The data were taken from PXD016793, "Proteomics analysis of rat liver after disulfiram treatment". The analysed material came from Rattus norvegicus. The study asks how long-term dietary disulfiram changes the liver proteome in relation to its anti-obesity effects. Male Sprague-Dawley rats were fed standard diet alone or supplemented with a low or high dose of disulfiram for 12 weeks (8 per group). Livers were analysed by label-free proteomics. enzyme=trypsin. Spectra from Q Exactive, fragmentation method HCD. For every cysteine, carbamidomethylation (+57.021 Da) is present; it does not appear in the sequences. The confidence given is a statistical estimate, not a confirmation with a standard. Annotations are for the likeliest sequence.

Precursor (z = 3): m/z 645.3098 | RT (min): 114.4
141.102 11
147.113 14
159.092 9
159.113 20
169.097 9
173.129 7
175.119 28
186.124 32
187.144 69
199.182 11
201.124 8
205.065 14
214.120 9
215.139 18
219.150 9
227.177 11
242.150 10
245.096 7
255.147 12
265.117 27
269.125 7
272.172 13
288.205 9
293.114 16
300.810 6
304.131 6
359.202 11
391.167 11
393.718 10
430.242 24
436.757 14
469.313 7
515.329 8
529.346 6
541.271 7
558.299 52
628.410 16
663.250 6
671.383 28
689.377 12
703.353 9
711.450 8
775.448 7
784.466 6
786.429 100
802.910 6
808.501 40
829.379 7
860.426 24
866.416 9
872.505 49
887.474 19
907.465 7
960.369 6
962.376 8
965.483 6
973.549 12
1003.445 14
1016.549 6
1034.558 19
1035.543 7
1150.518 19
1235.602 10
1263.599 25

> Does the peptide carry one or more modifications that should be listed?
Modifications to report: none.

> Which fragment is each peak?
y1 = 175.12; a2 = 265.12; y2 = 288.21; b2 = 293.11; y6^2+ = 393.72; y4 = 529.35; y5 = 689.38; y6 = 786.43; y7 = 887.47

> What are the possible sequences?
YESAYGTQFTPCQLLR
P(correct): 99%
Could also be: nothing close
Likely co-fragmented peptide: TLDSWRDEFLIQASPR, 3+, precursor 645.33. Ions: b2 = 215.14; y2 = 272.17; y3 = 359.20; y4 = 430.24; y5 = 558.30; y6 = 671.38; y7 = 784.47; b8 = 1003.45; b9 = 1150.52; b10 = 1263.60